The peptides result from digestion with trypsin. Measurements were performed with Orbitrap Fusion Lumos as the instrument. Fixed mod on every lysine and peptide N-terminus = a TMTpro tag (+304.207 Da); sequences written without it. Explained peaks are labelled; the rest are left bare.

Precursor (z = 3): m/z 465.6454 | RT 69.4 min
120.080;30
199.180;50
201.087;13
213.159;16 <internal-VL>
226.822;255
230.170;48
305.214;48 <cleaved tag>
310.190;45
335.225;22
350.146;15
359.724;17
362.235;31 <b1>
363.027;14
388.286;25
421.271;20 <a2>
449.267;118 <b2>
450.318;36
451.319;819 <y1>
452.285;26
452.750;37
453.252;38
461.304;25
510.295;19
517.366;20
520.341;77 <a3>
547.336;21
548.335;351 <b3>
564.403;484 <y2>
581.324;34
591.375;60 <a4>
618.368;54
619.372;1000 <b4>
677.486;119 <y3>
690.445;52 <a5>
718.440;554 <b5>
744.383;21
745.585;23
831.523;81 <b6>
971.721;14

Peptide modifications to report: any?
No modification to report.

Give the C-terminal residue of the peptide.
K = lysine.

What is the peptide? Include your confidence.
* GSVAVLIK	0.99